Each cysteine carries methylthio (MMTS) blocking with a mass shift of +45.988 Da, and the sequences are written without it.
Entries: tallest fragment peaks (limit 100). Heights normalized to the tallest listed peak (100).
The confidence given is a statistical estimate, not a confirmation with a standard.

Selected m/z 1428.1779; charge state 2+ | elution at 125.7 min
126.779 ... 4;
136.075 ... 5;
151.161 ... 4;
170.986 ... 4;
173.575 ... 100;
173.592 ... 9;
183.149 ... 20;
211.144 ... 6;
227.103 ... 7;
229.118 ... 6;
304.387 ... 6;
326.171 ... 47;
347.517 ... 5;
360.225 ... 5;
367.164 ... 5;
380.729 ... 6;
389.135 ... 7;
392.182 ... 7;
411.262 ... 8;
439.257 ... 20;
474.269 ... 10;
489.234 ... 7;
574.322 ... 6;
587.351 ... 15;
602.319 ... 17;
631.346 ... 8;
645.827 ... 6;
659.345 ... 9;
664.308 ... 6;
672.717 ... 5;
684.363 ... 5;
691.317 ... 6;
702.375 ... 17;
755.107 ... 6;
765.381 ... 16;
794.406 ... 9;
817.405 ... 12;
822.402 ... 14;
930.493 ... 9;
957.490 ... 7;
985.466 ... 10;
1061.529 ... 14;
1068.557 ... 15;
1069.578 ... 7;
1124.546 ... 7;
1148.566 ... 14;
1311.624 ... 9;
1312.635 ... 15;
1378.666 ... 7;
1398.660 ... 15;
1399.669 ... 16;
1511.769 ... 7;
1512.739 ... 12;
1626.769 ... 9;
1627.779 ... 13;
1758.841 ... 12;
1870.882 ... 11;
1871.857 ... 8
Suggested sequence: GYPIDLYYLMDLSYSMLDDLNNVK
How sure: 0.99
Alternatives: none
PTMs: none; Formula: C130H195N27O41S2; Calculated mass: 2854.3445 Da; Share of listed intensity explained: 52%; From protein: Integrin beta-2 (Itgb2, P11835); Location: 125-148; Neutral mass: 2854.341 Da
Fragment annotation: 360.225 is y3 | 474.269 is y4 | 587.351 is y5 | 702.375 is y6 | 817.405 is y7 | 930.493 is y8 | 1061.529 is y9 | 1148.566 is y10 | 1311.624 is y11 | 1398.660 is y12 | 1626.769 is y14 | 1870.882 is y16 | 1399.669 is y23++ | 659.345 is b6 | 822.402 is b7 | 985.466 is b8 | 684.363 is y6-H2O | 691.317 is y12-NH3++ | 631.346 is a6 | 794.406 is a7 | 326.171 is PID internal | 392.182 is DLY internal | 439.257 is PIDL internal | 489.234 is YPID internal | 602.319 is PIDLY internal | 765.381 is PIDLYY internal | 136.075 is imm Y | 1627.779 is y14 13C

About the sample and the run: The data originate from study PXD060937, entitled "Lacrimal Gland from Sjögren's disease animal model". organism=Mus musculus. Protein digestion was performed with trypsin. Which instrument and fragmentation? Orbitrap Fusion ETD and HCD.